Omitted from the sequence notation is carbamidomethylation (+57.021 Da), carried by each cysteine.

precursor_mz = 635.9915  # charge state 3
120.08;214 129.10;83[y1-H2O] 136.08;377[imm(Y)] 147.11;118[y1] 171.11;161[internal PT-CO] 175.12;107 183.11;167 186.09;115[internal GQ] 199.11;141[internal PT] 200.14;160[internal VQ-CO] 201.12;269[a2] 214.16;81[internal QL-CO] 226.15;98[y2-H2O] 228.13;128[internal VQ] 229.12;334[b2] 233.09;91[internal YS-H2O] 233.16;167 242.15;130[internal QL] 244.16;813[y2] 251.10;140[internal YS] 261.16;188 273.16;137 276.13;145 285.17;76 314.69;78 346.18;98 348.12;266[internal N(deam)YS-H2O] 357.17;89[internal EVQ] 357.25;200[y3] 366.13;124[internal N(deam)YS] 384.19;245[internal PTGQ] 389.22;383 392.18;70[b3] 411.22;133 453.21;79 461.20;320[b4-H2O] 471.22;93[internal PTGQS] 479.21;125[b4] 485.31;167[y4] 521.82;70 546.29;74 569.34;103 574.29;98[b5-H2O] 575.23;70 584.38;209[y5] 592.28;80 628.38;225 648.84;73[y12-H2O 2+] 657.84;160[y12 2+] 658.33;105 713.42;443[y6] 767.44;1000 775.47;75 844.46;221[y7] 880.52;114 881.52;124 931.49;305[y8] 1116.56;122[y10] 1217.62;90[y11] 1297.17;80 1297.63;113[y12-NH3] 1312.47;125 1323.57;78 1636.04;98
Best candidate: LN(deam)YSLPTGQSMEVQLPK (confidence 95%)
Calculated mass: 1904.9554 Da; Mass error: -1.4 ppm; Explained intensity: 61%; Backbone bonds with an ion: 14 of 16; Neutral mass: 1904.953 Da; Order not shown by the fragments: L1-N2, G8-Q9

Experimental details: Proteolytic enzyme: trypsin. MS used: LTQ Orbitrap Velos.